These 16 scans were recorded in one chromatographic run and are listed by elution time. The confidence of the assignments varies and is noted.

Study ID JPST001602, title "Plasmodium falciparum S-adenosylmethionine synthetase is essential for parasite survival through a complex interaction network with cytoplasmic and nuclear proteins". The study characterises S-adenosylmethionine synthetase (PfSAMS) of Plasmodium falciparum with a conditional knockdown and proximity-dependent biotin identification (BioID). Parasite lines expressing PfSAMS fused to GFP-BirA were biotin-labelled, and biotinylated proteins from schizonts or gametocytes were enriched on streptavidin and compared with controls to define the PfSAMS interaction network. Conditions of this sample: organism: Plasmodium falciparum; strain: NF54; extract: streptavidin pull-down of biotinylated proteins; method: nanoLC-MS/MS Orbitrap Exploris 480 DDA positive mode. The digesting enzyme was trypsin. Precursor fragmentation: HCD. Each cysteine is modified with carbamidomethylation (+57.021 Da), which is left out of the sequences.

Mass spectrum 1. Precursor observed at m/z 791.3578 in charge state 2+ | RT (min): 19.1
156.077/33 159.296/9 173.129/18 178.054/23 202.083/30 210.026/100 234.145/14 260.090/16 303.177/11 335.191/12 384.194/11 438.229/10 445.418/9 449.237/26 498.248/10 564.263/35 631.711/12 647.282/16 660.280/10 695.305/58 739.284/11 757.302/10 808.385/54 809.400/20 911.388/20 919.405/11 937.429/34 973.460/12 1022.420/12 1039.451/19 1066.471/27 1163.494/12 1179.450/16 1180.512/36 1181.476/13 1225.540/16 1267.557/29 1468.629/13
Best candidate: LSNSNEELMDNTSK, 0.99
Error: +1.4 ppm
Matched intensity: 51%
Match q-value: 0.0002
Observed mass: 1580.701 Da
Ions assigned:
mz,ion
173.129,a2
202.083,int. SN
234.145,y2
335.191,y3
384.194,b4-18
449.237,y4
564.263,y5
695.305,y6
757.302,b7-17
808.385,y7
937.429,y8
1066.471,y9
1163.494,y10-17
1180.512,y10
1267.557,y11
1468.629,y13

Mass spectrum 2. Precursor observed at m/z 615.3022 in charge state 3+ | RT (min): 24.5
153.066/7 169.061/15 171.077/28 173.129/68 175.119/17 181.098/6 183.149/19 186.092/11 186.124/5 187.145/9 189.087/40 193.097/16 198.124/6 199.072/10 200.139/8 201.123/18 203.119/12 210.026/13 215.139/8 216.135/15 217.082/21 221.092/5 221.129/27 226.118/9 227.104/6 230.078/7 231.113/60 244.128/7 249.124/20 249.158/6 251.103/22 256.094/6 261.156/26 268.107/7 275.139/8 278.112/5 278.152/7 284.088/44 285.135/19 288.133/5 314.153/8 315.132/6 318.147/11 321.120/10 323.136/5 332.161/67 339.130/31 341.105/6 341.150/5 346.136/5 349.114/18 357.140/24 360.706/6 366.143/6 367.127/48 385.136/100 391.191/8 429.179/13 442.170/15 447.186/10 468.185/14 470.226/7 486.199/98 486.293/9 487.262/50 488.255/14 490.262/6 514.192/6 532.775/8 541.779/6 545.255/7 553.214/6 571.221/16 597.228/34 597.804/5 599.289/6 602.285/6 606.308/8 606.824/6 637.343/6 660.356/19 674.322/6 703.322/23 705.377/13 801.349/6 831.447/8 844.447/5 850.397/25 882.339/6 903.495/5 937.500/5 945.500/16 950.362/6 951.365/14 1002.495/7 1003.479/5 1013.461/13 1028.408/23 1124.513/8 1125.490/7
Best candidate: SKPIYNQYFTDPENK, 0.90
Error: +3.2 ppm
Matched intensity: 9%
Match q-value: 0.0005
Observed mass: 1842.885 Da
Ions assigned:
mz,ion
198.124,b2-18
216.135,b2
244.128,y4^2+
261.156,y2
470.226,y4-17
602.285,y5
703.322,y6
831.447,b7
850.397,y7
1013.461,y8

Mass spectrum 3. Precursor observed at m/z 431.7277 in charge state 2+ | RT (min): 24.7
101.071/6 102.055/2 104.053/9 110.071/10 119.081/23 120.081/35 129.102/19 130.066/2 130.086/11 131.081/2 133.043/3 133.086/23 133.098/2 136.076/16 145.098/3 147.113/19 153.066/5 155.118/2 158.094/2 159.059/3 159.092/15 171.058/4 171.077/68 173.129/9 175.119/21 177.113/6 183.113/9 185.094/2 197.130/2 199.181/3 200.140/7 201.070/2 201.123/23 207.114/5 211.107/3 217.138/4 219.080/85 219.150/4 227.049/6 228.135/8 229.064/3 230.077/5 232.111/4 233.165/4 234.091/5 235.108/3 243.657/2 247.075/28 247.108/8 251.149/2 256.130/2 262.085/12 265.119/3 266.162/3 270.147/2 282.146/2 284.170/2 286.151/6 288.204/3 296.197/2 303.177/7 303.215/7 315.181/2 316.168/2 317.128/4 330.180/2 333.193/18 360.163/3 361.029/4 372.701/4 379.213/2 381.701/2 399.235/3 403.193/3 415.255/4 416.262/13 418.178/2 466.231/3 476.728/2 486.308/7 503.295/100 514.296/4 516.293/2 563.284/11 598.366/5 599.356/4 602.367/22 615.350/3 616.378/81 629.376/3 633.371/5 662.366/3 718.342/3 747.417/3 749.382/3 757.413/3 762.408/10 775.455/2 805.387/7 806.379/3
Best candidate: DMLSLQR, 0.99
Error: +3.5 ppm
Matched intensity: 40%
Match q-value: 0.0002
Observed mass: 861.441 Da
Ions assigned:
mz,ion
101.071,imm(Q)
104.053,imm(M)
158.094,y1-17
175.119,y1
219.080,a2
229.064,b2-18
247.075,b2
286.151,y2-17
303.177,y2
360.163,b3
399.235,y3-17
416.262,y3
503.295,y4
598.366,y5-18
599.356,y5-17
616.378,y5
747.417,y6

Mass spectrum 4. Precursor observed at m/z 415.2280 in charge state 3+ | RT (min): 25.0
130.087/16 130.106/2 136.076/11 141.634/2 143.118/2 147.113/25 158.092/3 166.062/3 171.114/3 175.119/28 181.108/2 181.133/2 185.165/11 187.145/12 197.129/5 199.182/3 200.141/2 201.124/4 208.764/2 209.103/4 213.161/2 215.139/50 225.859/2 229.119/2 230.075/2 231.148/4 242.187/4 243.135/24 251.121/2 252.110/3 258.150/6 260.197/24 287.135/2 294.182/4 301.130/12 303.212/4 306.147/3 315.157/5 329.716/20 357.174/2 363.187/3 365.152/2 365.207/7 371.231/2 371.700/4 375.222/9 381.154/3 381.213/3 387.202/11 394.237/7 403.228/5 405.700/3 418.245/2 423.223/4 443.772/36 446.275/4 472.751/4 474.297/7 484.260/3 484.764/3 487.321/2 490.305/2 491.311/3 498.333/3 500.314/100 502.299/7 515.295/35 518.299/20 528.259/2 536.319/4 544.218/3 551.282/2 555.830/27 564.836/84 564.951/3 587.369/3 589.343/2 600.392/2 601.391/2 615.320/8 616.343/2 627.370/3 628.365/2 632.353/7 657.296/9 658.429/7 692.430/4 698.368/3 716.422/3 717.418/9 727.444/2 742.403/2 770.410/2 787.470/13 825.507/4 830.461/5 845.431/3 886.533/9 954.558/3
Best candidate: LYHNELVDLK, 0.90
Error: +1.1 ppm
Matched intensity: 15%
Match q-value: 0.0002
Observed mass: 1242.662 Da
Ions assigned:
mz,ion
130.087,y1-17
136.076,imm(Y)
147.113,y1
242.187,y2-18
260.197,y2
375.222,y3
474.297,y4
484.260,y8^2+
484.764,y8^2+ 13C
528.259,b4
587.369,y5
657.296,b5
716.422,y6
830.461,y7

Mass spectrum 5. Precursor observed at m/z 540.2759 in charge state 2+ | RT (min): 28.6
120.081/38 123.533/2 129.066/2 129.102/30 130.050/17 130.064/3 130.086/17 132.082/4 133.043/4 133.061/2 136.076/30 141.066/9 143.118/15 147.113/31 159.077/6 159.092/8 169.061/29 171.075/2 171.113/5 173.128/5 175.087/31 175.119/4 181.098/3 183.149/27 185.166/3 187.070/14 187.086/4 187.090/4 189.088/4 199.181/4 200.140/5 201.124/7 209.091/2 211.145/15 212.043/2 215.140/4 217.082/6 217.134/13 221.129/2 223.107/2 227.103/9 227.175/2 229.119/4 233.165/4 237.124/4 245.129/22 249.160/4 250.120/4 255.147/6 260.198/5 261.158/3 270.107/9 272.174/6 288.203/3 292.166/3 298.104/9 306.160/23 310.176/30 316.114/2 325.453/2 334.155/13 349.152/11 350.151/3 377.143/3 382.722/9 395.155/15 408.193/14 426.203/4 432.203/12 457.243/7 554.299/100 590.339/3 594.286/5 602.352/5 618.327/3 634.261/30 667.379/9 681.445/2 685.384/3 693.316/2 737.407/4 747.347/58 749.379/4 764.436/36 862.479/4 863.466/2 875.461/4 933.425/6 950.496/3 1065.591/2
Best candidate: EGEPLPFYK, 0.99
Error: +3.5 ppm
Matched intensity: 56%
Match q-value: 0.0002
Observed mass: 1078.537 Da
Ions assigned:
mz,ion
120.081,imm(F)
129.102,y1-18
130.086,y1-17
136.076,imm(Y)
147.113,y1
159.077,a2
169.061,b2-18
183.149,int. PL-28
187.070,b2
209.091,int. EP-18
211.145,int. PL
217.134,int. PF-28
227.103,int. EP
245.129,int. PF
292.166,y2-18
298.104,b3-18
310.176,y2
316.114,b3
382.722,y6^2+
395.155,b4-18
408.193,int. PFY
457.243,y3
554.299,y4
618.327,int. PLPFY
667.379,y5
764.436,y6
875.461,y7-18
933.425,b8
950.496,y8

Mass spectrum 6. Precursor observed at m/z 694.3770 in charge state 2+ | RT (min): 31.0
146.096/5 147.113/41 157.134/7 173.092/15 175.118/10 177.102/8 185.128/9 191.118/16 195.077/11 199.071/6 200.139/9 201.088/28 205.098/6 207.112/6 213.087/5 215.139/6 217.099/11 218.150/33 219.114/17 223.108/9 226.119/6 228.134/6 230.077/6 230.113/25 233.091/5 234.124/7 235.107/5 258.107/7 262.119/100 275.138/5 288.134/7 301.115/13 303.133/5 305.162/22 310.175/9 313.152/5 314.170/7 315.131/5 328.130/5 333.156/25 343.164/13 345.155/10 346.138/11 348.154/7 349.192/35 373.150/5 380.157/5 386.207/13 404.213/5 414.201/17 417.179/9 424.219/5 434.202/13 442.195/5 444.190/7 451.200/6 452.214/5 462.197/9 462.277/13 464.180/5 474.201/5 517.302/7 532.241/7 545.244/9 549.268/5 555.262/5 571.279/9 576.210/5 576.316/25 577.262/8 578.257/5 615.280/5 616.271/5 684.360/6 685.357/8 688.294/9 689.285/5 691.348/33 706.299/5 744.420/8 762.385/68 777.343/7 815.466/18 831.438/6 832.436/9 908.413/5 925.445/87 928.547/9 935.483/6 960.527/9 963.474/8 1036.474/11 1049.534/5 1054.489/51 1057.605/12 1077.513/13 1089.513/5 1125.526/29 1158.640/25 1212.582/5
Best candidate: TQTELANLLQEK, 0.90
Error: +2.9 ppm
Matched intensity: 14%
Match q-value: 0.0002
Observed mass: 1386.739 Da
Ions assigned:
mz,ion
147.113,y1
213.087,b2-17
230.113,b2
313.152,b3-18
386.207,y3-18
404.213,y3
442.195,b4-18
517.302,y4
744.420,y6
815.466,y7
928.547,y8
1057.605,y9
1158.640,y10
Probable co-eluting peptide: GGFAEYADNLMAK, 2+, precursor 693.82. Ions: y2 218.150, b3 262.119, b4 333.156, y3 349.192, b5 462.197, y4 462.277, y5 576.316, y6 691.348, y7 762.385, y8 925.445, y9 1054.489, y10 1125.526

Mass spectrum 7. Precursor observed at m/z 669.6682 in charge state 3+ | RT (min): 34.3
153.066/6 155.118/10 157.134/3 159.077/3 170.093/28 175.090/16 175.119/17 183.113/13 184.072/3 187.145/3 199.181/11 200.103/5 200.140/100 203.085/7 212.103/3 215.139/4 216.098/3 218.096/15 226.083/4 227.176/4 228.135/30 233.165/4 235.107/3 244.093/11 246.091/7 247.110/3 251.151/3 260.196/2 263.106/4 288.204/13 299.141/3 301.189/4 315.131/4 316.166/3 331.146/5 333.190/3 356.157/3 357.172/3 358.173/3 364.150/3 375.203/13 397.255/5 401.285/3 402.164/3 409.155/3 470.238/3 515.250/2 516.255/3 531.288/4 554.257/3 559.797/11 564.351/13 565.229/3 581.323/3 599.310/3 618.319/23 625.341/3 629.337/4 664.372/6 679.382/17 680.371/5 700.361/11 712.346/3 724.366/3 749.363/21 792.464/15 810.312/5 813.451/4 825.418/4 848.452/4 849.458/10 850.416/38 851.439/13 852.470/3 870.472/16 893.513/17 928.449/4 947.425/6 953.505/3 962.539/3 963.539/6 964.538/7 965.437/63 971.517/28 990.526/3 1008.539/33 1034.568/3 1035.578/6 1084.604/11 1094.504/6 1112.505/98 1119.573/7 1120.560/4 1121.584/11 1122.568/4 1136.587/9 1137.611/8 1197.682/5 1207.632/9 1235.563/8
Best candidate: NMYSANELITGITSDHLK, 0.90
Error: +2.4 ppm
Matched intensity: 12%
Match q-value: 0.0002
Observed mass: 2005.983 Da
Ions assigned:
mz,ion
218.096,a2
246.091,b2
260.196,y2
397.255,y3
409.155,b3
599.310,y5
700.361,y6
810.312,b7
813.451,y7
852.470,y8-18
870.472,y8
953.505,y9-18
971.517,y9
1084.604,y10
1197.682,y11
Probable co-eluting peptide: MAQDTLDYILR, 2+, precursor 669.84. Ions: y1 175.119, b2 203.085, y2 288.204, b3 331.146, y3 401.285, y4 564.351, y5 679.382, y6 792.464, y7 893.513, y8 1008.539, y10 1207.632

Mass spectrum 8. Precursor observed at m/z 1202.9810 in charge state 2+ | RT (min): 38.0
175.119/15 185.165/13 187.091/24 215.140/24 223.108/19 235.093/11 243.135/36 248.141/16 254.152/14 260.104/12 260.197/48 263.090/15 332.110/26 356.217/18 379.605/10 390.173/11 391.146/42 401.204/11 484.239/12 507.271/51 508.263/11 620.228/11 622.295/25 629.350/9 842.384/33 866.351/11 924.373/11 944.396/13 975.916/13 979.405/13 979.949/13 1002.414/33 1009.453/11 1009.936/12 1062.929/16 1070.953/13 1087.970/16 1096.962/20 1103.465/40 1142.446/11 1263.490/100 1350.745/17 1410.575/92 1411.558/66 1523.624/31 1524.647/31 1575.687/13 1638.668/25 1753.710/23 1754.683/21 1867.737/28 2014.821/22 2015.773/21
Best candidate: MMQFNDDLFCTCGYDNAFR, 0.99
Error: +3.9 ppm
Matched intensity: 49%
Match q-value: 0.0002
Observed mass: 2403.947 Da
Ions assigned:
mz,ion
175.119,y1
235.093,a2
263.090,b2
391.146,b3
507.271,y4
622.295,y5
842.384,y7
1002.414,y8
1062.929,y17-18^2+
1103.465,y9
1142.446,b9
1263.490,y10
1410.575,y11
1523.624,y12
1638.668,y13
1753.710,y14
1867.737,y15
2014.821,y16

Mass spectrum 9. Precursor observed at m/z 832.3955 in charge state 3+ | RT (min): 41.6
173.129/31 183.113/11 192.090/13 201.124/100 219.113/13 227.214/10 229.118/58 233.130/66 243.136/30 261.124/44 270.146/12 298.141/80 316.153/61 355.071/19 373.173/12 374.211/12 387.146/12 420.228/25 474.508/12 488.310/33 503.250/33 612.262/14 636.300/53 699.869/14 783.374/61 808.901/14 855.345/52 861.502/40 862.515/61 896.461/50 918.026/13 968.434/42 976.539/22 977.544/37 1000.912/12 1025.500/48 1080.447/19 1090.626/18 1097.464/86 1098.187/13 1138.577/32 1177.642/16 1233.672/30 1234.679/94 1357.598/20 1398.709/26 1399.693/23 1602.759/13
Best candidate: NTQHMNELEPYLELFSECIK, 0.99
Error: +5.5 ppm
Matched intensity: 36%
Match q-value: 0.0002
Observed mass: 2494.165 Da
Ions assigned:
mz,ion
374.211,int. PYL
420.228,y3
503.250,int. LEPY
612.262,b5
636.300,y5
783.374,y6
855.345,b7
896.461,y7
968.434,b8
1025.500,y8
1080.447,b9-17
1097.464,b9
1138.577,y9
1357.598,b11
1398.709,y11
Probable co-eluting peptide: DLSIGSIDPYIVELK, 2+, precursor 831.46. Ions: b2 229.118, b3 316.153, y4 488.310, y8 976.539, y11 1233.672

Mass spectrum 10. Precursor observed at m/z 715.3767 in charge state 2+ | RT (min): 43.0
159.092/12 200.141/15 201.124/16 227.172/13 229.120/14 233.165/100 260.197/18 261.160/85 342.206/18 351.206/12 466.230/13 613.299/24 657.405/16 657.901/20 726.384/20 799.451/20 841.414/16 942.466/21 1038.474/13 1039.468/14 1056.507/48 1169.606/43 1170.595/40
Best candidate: LFLNTDIFDGFK, 0.99
Error: +6.9 ppm
Matched intensity: 75%
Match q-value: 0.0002
Observed mass: 1428.739 Da
Ions assigned:
mz,ion
201.124,int. DI-28
229.120,int. DI
233.165,a2
261.160,b2
351.206,y3
466.230,y4
613.299,y5
726.384,y6
799.451,b7-18
841.414,y7
942.466,y8
1038.474,y9-18
1039.468,y9-17
1056.507,y9
1169.606,y10

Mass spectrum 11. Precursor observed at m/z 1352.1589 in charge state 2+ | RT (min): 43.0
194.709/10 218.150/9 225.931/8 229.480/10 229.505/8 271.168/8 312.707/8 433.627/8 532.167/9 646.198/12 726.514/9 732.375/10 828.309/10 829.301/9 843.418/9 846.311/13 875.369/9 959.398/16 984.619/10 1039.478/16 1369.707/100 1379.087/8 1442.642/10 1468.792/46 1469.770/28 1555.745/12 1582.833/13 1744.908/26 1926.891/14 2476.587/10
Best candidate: SINDADDDIYIVPTIQSSFYDIAK, 0.90
Error: +2.6 ppm
Matched intensity: 51%
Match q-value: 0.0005
Observed mass: 2702.303 Da
Ions assigned:
mz,ion
218.150,y2
828.309,b8-18
829.301,b8-17
843.418,y7
846.311,b8
959.398,b9
1369.707,y12
1468.792,y13
1744.908,y15

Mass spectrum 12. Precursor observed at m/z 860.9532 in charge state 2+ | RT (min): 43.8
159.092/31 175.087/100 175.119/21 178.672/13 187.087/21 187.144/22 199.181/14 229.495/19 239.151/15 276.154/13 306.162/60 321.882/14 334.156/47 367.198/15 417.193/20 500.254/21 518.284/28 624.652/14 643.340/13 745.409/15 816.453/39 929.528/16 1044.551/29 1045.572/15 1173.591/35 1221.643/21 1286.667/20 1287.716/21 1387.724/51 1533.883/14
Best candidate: FWTLEDLANIEIEK, 0.90
Error: +11.6 ppm
Matched intensity: 52%
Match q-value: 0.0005
Observed mass: 1719.892 Da
Ions assigned:
mz,ion
159.092,imm(W)
276.154,y2
306.162,a2
334.156,b2
417.193,b3-18
518.284,y4
745.409,y6
816.453,y7
929.528,y8
1044.551,y9
1173.591,y10
1286.667,y11
1387.724,y12

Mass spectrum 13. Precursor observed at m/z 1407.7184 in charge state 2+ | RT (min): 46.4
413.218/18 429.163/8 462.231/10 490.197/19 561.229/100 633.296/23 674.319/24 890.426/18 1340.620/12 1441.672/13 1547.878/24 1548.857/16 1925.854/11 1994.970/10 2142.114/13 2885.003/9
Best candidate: (pyro)-QTYNAIFTETDPTLLLEQLNIHEK, 0.60
Observed mass: 2813.422 Da
Ions assigned:
mz,ion
413.218,y3
490.197,b4
561.229,b5
674.319,b6
1547.878,y13

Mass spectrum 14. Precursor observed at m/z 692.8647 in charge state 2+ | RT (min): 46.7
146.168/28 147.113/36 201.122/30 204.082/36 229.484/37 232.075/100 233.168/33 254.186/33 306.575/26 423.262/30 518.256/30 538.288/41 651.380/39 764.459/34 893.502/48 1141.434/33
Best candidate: ACFLEILDYLK, 0.99
Error: +2.9 ppm
Matched intensity: 59%
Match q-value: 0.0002
Observed mass: 1383.715 Da
Ions assigned:
mz,ion
147.113,y1
204.082,a2
232.075,b2
423.262,y3
538.288,y4
651.380,y5
764.459,y6
893.502,y7

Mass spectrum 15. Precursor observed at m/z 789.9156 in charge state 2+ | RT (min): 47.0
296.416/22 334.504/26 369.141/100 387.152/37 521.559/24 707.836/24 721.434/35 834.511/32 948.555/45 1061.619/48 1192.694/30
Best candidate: EEQMLNILNSLFK, 0.90
Error: +2.7 ppm
Matched intensity: 77%
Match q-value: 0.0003
Observed mass: 1577.817 Da
Ions assigned:
mz,ion
369.141,b3-18
387.152,b3
721.434,y6
834.511,y7
948.555,y8
1061.619,y9
1192.694,y10

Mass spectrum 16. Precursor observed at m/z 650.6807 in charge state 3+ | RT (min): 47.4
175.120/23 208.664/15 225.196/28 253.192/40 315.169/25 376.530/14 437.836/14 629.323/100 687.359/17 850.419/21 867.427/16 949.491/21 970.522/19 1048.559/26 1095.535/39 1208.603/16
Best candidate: KDTFDFLIDLIPLEDR, 0.90
Error: +2.9 ppm
Matched intensity: 55%
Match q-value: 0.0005
Observed mass: 1949.020 Da
Ions assigned:
mz,ion
175.120,y1
315.169,y5^2+
629.323,y5
867.427,b7
970.522,y8
1095.535,b9
1208.603,b10